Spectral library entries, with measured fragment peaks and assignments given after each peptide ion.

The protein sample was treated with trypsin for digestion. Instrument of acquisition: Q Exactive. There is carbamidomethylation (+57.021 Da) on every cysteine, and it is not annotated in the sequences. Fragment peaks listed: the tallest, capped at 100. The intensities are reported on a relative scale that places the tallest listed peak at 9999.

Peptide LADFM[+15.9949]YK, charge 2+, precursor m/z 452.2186
70.066 : 1385 | 72.082 : 417 | 74.061 : 179 | 80.446 : 205 | 80.448 : 222 | 80.452 : 251
80.455 : 220 | 80.459 : 250 | 84.045 : 106 | 84.082 : 826 <imm. K-NH3> | 86.097 : 9999 <imm. L/I> | 102.055 : 582
110.072 : 211 | 120.081 : 842 <imm. F> | 129.103 : 1000 <y1-H2O> | 130.087 : 485 <y1-NH3> | 136.076 : 485 <imm. Y> | 143.118 : 106
147.113 : 696 <y1> | 155.082 : 509 | 157.134 : 2500 <a2> | 173.092 : 1781 | 175.120 : 230 | 183.150 : 738
185.129 : 991 <b2> | 201.087 : 577 | 211.144 : 310 | 217.136 : 161 | 235.109 : 181 <int DF-CO> | 245.130 : 186
263.103 : 344 <int DF> | 282.181 : 1254 | 292.167 : 257 <y2-H2O> | 295.113 : 204 <int FM[+15.9949]> | 310.177 : 1969 <y2> | 331.699 : 202
334.141 : 452 <int ADF> | 346.140 : 306 | 352.721 : 644 | 367.271 : 360 | 393.213 : 598 <y3-CH4SO> | 395.266 : 366
410.138 : 489 <int DFM[+15.9949]> | 417.180 : 232 | 418.269 : 100 | 423.261 : 333 | 457.212 : 532 <y3> | 481.176 : 337 <int ADFM[+15.9949]>
494.298 : 904 | 540.283 : 1021 <y4-CH4SO> | 565.338 : 223 | 571.358 : 195 | 604.281 : 779 <y4> | 607.382 : 648
655.309 : 2026 <y5-CH4SO> | 662.386 : 359 | 704.437 : 711 | 719.309 : 1121 <y5> | 726.346 : 1822 <y6-CH4SO> | 790.344 : 946 <y6>
Confidence: near certain, 99%